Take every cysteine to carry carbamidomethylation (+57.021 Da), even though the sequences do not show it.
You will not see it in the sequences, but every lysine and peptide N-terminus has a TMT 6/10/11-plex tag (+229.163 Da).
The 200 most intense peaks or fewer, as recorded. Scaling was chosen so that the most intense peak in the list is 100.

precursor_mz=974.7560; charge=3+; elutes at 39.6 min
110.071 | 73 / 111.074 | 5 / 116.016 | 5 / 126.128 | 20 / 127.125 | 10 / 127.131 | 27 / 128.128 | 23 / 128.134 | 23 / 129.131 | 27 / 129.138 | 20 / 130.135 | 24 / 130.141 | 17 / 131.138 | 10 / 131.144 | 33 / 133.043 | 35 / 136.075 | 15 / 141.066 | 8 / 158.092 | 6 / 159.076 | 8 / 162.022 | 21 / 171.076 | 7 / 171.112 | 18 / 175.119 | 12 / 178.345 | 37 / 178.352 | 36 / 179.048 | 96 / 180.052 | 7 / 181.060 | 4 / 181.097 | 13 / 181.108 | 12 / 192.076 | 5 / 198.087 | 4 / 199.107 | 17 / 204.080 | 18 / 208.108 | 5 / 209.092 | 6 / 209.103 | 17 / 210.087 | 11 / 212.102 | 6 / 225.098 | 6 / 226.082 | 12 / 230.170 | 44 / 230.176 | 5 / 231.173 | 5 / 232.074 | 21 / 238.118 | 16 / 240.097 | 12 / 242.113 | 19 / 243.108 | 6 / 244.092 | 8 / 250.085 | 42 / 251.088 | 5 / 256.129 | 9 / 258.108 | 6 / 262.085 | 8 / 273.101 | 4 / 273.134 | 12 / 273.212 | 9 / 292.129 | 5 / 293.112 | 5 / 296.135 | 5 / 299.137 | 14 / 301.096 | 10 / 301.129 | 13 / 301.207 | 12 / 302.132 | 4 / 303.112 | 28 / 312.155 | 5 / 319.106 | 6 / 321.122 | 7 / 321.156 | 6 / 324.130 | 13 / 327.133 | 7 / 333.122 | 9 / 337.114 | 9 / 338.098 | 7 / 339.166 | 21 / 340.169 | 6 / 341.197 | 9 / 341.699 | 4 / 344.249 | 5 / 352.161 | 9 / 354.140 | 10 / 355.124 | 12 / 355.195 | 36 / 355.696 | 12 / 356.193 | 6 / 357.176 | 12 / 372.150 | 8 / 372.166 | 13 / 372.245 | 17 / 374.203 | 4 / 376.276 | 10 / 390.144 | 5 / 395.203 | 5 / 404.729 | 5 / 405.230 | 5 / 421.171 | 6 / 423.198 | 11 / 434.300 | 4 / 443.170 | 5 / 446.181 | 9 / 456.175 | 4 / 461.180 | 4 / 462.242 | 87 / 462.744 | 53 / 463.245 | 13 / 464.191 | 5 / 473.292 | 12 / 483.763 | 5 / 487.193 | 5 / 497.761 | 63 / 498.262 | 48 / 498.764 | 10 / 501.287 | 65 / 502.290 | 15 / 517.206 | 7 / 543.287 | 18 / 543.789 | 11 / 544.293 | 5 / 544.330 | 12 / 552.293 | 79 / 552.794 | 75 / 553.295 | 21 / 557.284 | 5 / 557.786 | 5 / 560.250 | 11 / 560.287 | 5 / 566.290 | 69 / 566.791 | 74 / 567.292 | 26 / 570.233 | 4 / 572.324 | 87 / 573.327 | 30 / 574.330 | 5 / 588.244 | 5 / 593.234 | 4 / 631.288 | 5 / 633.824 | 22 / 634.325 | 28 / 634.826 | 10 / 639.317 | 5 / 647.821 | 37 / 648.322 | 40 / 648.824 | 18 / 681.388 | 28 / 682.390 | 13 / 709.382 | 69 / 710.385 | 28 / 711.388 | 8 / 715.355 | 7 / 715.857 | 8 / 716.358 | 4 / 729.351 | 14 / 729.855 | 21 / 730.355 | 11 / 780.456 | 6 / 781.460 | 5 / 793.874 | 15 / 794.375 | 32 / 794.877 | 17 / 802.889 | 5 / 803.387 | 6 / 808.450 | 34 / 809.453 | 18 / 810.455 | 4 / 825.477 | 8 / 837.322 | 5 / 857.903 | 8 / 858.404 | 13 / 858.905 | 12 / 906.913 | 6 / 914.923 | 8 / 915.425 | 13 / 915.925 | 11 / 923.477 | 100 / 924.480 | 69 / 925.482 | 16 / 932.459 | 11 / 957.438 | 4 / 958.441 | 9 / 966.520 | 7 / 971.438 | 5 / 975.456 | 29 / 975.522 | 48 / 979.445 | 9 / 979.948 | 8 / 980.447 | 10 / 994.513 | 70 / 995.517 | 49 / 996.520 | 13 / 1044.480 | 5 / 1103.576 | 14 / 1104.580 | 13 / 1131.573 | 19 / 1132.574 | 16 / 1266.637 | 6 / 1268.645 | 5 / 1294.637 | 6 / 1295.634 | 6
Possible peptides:
1. AAEAHVDAHYYEQNEQPTGTCAAC | 99%
Precursor error: -2.9 ppm; Bond coverage: 19 of 23; Protein: Adenosine kinase (ADK, P55263); Neutral mass: 2921.246 Da; Peptide ends: one end was not made by the enzyme; Stretches of unproven order: P17-C21
Peak labels: 110.07 [Imm-H], 111.07 [Imm-H M+1], 126.13 [reporter ion], 127.13 [reporter ion], 127.13 [reporter ion], 128.13 [reporter ion], 128.13 [reporter ion], 129.13 [reporter ion], 129.14 [reporter ion], 130.14 [reporter ion], 130.14 [reporter ion], 131.14 [reporter ion], 131.14 [reporter ion], 133.04 [Imm-C(cam)], 136.08 [Imm-Y], 141.07 [internal-TG-H2O], 159.08 [internal-TG], 171.11 [internal-PT-CO], 179.05 [y1], 180.05 [y1 M+1], 181.10 [internal-PT-H2O], 181.11 [internal-AH-CO], 199.11 [internal-PT], 209.10 [internal-AH], 226.08 [internal-NE-H2O], 230.17 [whole tag], 231.17 [whole tag M+1], 232.07 [y2-H2O], 238.12 [internal-PTG-H2O], 240.10 [internal-EQ-H2O], 243.11 [internal-QN], 244.09 [internal-NE], 250.09 [y2], 251.09 [y2 M+1], 256.13 [internal-PTG], 258.11 [internal-EQ], 262.09 [internal-TC], 273.13 [internal-HY-CO], 273.21 [a1], 293.11 [internal-YE], 299.14 [internal-YY-CO], 301.10 [internal-GTC-H2O], 301.13 [internal-HY], 301.21 [b1], 302.13 [internal-HY M+1], 303.11 [y3-H2O], 319.11 [internal-GTC], 321.12 [y3], 324.13 [internal-DAH], 327.13 [internal-YY], 333.12 [internal-TCA], 344.25 [a2], 352.16 [internal-HVD], 354.14 [internal-EQN-H2O], 355.20 [b5++], 355.70 [b5++ M+1], 357.18 [internal-PTGT], 372.15 [internal-EQN], 372.17 [internal-AHY], 372.25 [b2], 390.14 [internal-GTCA], 404.73 [b6++], 405.23 [b6++ M+1], 421.17 [internal-YEQ], 423.20 [internal-AHVD], 456.18 [internal-YYE], 462.24 [b7++], 462.74 [b7++ M+1], 463.25 [b7++ M+2], 464.19 [internal-HYY], 473.29 [a3], 487.19 [internal-DAHY], 497.76 [b8++], 498.26 [b8++ M+1], 498.76 [b8++ M+2], 501.29 [b3], 502.29 [b3 M+1], 517.21 [internal-PTGTC], 544.33 [a4], 557.28 [b9-H2O++], 557.79 [b9-H2O++ M+1], 566.29 [b9++], 566.79 [b9++ M+1], 567.29 [b9++ M+2], 572.32 [b4], 573.33 [b4 M+1], 574.33 [b4 M+2], 588.24 [internal-PTGTCA], 593.23 [internal-HYYE], 647.82 [b10++], 648.32 [b10++ M+1], 648.82 [b10++ M+2], 681.39 [a5], 682.39 [a5 M+1], 709.38 [b5], 710.39 [b5 M+1], 711.39 [b5 M+2], 729.35 [b11++], 729.86 [b11++ M+1], 730.36 [b11++ M+2], 780.46 [a6], 781.46 [a6 M+1], 793.87 [b12++], 808.45 [b6], 809.45 [b6 M+1], 810.46 [b6 M+2], 837.32 [y8], 857.90 [b13++], 858.40 [b13++ M+1], 858.91 [b13++ M+2], 914.92 [b14++], 915.43 [b14++ M+1], 915.93 [b14++ M+2], 923.48 [b7], 924.48 [b7 M+1], 925.48 [b7 M+2], 966.52 [a8], 979.45 [b15++], 979.95 [b15++ M+1], 980.45 [b15++ M+2], 994.51 [b8], 995.52 [b8 M+1], 996.52 [b8 M+2], 1103.58 [a9], 1104.58 [a9 M+1], 1131.57 [b9], 1132.57 [b9 M+1], 1266.64 [a10], 1294.64 [b10], 1295.63 [b10 M+1]

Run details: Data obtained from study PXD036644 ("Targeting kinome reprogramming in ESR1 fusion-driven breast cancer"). Species in the dataset: Homo sapiens and Mus musculus. Conditions of this sample: material: patient-derived xenograft tumor; clinical group: ER-positive breast cancer; fraction: 04. Proteins were subjected to digestion with trypsin. The measurements used LTQ Orbitrap as the mass spectrometer and HCD for fragmentation.